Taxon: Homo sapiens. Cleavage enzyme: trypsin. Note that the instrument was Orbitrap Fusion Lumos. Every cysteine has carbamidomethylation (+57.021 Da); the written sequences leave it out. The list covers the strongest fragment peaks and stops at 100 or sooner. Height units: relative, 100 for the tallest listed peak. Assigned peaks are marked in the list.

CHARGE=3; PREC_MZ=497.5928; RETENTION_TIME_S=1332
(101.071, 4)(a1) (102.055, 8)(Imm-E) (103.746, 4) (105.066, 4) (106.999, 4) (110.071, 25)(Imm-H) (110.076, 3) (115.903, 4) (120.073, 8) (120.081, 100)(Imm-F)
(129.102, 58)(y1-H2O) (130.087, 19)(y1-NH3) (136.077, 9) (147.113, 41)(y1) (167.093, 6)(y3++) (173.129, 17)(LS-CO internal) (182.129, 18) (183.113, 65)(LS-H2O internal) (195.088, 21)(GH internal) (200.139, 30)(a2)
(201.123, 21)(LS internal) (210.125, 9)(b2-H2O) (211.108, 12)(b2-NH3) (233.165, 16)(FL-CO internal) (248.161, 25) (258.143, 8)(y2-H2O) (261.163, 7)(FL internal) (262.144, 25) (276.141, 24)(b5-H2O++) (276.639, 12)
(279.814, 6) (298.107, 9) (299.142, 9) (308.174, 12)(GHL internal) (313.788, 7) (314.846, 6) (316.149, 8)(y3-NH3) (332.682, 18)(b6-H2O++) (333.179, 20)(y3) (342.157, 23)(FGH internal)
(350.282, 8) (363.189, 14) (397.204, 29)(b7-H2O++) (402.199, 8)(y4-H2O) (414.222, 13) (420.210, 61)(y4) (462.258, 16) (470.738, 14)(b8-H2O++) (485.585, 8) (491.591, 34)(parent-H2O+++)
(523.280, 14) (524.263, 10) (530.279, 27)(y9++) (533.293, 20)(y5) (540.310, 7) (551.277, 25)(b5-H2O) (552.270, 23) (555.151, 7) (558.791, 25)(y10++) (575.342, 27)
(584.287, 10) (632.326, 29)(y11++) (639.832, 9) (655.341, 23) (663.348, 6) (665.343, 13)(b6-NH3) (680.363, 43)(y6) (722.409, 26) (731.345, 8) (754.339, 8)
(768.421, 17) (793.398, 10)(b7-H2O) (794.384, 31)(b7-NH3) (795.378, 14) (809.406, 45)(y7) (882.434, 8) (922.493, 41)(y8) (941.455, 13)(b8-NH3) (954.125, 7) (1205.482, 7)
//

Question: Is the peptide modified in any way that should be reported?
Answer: The answer is no.

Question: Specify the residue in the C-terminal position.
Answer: That is lysine (K).

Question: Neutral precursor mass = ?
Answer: From (m/z − 1.00728) × 3 we get 1489.757 Da.

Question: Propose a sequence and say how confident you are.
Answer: QVFGHLEFLSGEK
Estimated confidence: confident
Other possibilities: none in contention
Probable co-eluting peptide: DLKPSNIFLVDTK (3+), giving 248.16 y2; 363.19 y3; 462.26 y4; 575.34 y5; 655.34 b6; 722.41 y6